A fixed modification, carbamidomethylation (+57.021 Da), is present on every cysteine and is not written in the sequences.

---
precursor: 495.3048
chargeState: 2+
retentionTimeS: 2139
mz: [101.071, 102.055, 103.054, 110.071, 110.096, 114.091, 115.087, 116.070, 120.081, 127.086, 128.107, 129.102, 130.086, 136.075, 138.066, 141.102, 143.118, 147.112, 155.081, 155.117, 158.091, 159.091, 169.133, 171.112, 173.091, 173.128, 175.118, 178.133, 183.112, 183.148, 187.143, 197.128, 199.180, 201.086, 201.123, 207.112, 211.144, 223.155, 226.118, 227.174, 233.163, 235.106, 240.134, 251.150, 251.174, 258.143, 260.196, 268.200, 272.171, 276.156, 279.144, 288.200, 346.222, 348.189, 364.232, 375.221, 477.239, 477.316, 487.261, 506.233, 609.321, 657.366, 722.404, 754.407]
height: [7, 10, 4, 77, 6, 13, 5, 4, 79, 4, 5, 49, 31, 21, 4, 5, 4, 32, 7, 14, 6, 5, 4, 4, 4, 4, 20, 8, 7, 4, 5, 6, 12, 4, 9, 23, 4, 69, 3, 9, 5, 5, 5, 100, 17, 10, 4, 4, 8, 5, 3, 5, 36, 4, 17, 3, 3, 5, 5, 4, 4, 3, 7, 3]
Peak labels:
147.112,y1 +K
276.156,y2 +E
375.221,y3 +V
609.321,y5 +YA
722.404,y6 +L
268.200,b2 +[+26.0157]-IK
129.102,y1-H2O
130.086,y1-NH3
258.143,y2-H2O
251.174,b2-NH3
102.055,E immonium
136.075,Y immonium
Matches: {"[+26.0157]-IKLYAVEK": "85%", "something else": "15%"}
Precursor mass error: -0.7 ppm | Bonds covered: 5 of 7 | Source protein: Protein arginine N-methyltransferase 5 (PRMT5, O14744) | Protein's organism: Homo sapiens | Order taken from the database: I1-K2, Y4-A5

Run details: The specimen is from Homo sapiens. Digestion of the proteins employed trypsin. Which instrument and fragmentation? Q Exactive and HCD.